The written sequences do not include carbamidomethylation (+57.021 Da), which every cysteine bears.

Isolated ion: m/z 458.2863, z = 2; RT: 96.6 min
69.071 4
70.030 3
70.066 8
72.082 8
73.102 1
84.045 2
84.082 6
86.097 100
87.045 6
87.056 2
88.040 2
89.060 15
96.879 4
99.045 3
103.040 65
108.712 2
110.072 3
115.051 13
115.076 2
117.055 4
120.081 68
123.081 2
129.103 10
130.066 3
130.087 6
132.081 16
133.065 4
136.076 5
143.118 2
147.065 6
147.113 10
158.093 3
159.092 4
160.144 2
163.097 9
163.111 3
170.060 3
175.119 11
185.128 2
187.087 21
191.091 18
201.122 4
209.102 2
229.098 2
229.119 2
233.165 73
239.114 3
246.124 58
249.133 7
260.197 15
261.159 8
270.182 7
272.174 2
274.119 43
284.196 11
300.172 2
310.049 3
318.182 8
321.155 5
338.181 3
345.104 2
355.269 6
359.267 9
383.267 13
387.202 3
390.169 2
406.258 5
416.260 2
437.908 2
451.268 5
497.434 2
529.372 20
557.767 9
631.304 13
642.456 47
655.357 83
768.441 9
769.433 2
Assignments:
| m/z | ion |
|---|---|
| 147.113 | y(1) |
| 260.197 | y(2) |
| 359.267 | y(3) |
| 529.372 | y(5) |
| 642.456 | y(6) |
| 274.119 | b(2) |
| 387.202 | b(3) |
| 129.103 | y(1)-H2O |
| 130.087 | y(1)-NH3 |
| 406.258 | y(7)-NH3^2 |
| 246.124 | a(2) |
| 270.182 | internal AVV |
| 284.196 | internal IAV |
| 383.267 | internal IAVV |
| 72.082 | imm V |
| 84.082 | imm K-NH3 |
| 86.097 | imm L/I |
| 159.092 | imm W |
Possible sequences:
1. SWIAVVIK 0.98
PTMs: none | Theoretical neutral mass: 914.5589 Da | Mass error: -1.0 ppm | Share of listed intensity explained: 39% | Bond coverage: 5 of 7 | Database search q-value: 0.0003 | Organism: Saccharomyces cerevisiae | Neutral mass: 914.558 Da | Order not shown by the fragments: S1-W2, A4-V5
Further peaks fit a co-eluting peptide: FIGFLYR [z=2] - y(1) 175.119, b(2) 261.159, b(3) 318.182, y(2) 338.181, y(3) 451.268, y(5) 655.357, y(6) 768.441

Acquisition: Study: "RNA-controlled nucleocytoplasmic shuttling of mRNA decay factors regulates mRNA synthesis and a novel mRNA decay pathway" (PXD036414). Species of origin: Saccharomyces cerevisiae. Sample details: treatment: anti-FLAG pull-down (bait Xrn1-FLAG); extract: SDS-PAGE in-gel tryptic digest. Proteins were proteolysed with trypsin. Setup: Q Exactive, HCD.